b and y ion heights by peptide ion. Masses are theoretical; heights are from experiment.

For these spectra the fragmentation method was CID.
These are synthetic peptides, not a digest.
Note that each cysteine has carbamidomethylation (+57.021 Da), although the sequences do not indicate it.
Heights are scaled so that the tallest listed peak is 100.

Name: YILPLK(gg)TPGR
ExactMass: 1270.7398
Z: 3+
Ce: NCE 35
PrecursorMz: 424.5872
Peak m/z	abundance	ion
165.100	3	y3 2+
175.119	1	y1
215.624	4	y4 2+
232.140	2	y2
277.155	36	b2
329.193	33	y3
336.693	13	y5 2+
390.239	18	b3
393.235	2	y6 2+
430.241	12	y4
441.761	29	y7 2+
472.284	9	b7 2+
487.292	3	b4
498.303	100	y8 2+
554.846	9	y9 2+
600.376	9	b5
672.379	1	y5
943.561	1	b7

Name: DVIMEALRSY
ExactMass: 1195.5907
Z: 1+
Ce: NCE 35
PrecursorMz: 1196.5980
Peak m/z	abundance	ion
425.214	1	y3
538.298	2	y4
588.270	3	b5
609.336	21	y5
659.307	9	b6
738.378	3	y6
772.391	3	b7
869.419	3	y7
928.492	27	b8
982.503	4	y8
1015.524	10	b9
1081.571	100	y9

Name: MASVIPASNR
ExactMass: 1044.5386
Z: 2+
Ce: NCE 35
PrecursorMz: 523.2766
Peak m/z	abundance	ion
175.119	2	y1
203.085	4	b2
290.117	2	b3
389.185	8	b4
422.238	6	y8 2+
457.756	2	y9 2+
502.269	49	b5
544.284	100	y5
657.368	24	y6
756.436	5	y7
757.391	1	b8
843.468	14	y8
914.505	1	y9

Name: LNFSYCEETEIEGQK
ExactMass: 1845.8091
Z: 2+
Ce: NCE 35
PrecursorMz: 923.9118
Peak m/z	abundance	ion
332.193	18	y3
375.203	9	b3
461.235	23	y4
462.235	10	b4
574.320	23	y5
611.766	2	y10 2+
625.298	7	b5
693.298	7	y11 2+
703.362	22	y6
736.814	5	y12 2+
785.329	7	b6
804.410	38	y7
810.348	57	y13 2+
867.370	21	y14 2+
914.371	43	b7
933.452	25	y8
1043.414	10	b8
1062.495	41	y9
1144.462	4	b9
1222.526	100	y10
1273.504	13	b10
1385.589	49	y11
1386.588	26	b11
1472.621	54	y12
1515.631	17	b12
1572.652	1	b13
1619.689	19	y13
1700.711	11	b14